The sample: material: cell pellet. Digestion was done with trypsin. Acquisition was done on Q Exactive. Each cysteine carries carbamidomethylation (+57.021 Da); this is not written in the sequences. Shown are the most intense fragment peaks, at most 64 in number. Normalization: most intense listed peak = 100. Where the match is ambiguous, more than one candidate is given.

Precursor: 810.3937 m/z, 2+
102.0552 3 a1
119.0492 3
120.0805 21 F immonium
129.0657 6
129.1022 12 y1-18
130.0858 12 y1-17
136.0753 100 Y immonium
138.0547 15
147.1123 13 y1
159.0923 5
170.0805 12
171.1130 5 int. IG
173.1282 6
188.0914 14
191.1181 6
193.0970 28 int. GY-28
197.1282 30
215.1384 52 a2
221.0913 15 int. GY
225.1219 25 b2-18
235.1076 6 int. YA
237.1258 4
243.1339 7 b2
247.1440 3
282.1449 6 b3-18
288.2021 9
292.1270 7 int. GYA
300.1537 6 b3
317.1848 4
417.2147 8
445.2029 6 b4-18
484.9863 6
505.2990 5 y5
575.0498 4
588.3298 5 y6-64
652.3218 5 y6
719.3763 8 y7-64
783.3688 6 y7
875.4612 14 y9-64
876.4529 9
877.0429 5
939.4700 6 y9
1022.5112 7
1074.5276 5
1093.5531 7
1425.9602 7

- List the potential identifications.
  EIGYAFGVMM[+15.9949]GTSLK
Assignment confidence: 0.85
Competing matches: EIGYAFGVM[+15.9949]MGTSLK - 0.10
The site of the modification is ambiguous.

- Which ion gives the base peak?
  The peak at m/z 136.0753 is assigned to Y immonium, which represents the immonium ion of tyrosine.